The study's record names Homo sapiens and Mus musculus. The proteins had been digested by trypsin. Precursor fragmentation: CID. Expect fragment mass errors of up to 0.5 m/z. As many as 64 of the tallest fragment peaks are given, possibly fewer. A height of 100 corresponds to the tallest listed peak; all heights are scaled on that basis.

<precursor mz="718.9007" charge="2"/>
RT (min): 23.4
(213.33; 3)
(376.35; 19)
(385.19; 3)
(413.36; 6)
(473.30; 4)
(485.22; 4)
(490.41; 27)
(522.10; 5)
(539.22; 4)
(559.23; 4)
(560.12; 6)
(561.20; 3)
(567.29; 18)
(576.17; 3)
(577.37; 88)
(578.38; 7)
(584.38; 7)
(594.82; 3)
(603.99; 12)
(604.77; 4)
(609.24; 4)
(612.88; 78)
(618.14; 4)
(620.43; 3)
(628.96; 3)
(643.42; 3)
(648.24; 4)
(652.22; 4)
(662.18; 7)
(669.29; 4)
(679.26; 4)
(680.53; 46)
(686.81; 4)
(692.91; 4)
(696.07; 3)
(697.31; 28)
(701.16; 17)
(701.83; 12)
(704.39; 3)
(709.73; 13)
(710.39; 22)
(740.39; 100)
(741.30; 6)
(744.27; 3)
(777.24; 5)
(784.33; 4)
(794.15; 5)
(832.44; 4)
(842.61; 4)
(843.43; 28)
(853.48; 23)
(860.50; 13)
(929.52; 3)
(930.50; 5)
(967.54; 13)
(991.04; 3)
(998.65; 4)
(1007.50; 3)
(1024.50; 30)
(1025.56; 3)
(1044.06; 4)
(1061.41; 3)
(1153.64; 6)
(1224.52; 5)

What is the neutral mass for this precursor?
Using (m/z − 1.00728) × 2, the mass is 1435.787 Da.

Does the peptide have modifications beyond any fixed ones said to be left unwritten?
Yes. On the peptide: a TMT 6/10/11-plex tag on K11.

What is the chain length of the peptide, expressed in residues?
Length: 11 residues.

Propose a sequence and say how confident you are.
1) LVAEGNLYSNK(tmt), probability 99%

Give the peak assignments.
213.33: b2
376.35: y1
385.19: a4
413.36: b4
473.30: y2-17
490.41: y2
567.29: b6-17
577.37: y3
578.38: y3 isotope
584.38: b6
603.99: y9-18(2+)
612.88: y9(2+)
679.26: b7-18
680.53: b7-17
697.31: b7
709.73: p-18(2+)
740.39: y4
741.30: y4 isotope
832.44: a8
842.61: b8-18
843.43: b8-17
853.48: y5
860.50: b8
929.52: b9-18
930.50: b9-17
967.54: y6
1007.50: y7-17
1024.50: y7
1025.56: y7 isotope
1061.41: b10
1153.64: y8
1224.52: y9

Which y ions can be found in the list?
y1, y2, y3, y4, y5, y6, y7, y8 and y9.

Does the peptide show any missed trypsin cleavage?
No missed cleavages.